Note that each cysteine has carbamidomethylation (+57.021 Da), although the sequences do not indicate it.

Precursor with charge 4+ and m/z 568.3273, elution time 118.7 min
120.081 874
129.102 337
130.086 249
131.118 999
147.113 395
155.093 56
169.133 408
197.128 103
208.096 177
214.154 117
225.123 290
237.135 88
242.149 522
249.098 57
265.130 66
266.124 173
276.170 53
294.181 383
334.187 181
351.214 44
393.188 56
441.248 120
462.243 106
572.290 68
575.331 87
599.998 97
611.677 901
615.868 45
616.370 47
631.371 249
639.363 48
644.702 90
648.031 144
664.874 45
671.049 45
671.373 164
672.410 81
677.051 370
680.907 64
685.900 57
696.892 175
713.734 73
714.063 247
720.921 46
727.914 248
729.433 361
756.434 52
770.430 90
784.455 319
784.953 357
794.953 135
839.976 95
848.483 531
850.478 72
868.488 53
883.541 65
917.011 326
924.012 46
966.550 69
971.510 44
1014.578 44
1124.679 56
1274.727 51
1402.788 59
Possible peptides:
1) LQPVHQILTLRTALNMFFK, very high, 99%
Modified residues: none | Molecular formula: C106H172N28O25S | Monoisotopic mass: 2269.2769 Da | Precursor mass error: +1.4 ppm | Share of listed intensity explained: 67% | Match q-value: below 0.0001 | Species: Trichoplusia ni
Matched peaks:
mz,ion
120.081,imm F
129.102,y1-H2O
130.086,y1-NH3
147.113,y1
169.133,int. PV-CO
197.128,int. PV
214.154,a2
225.123,b2-NH3
237.135,int. VH
242.149,b2
266.124,int. HQ
276.170,y2-H2O
294.181,y2
334.187,int. PVH
441.248,y3
462.243,int. QPVH
572.290,y4
575.331,b5
611.677,y15+++
644.702,y16+++
671.373,y11++
677.051,y17+++
727.914,y12++
784.455,y13++
784.953,y13++ isotope
839.976,y14-NH3++
848.483,y14++
917.011,y15++
966.550,y16++
971.510,y8

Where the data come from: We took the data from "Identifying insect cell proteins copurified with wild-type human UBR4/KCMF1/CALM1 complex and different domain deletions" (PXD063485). The sample under study is from Trichoplusia ni. Experimental condition: strain: High Five cells; material: purified recombinant human UBR4/KCMF1/CALM1 complex with copurified insect proteins; extract: HisTrap affinity and size-exclusion purification. Enzymatic digestion was performed using trypsin. Spectra were acquired by HCD fragmentation; the instrument was Orbitrap Exploris 480.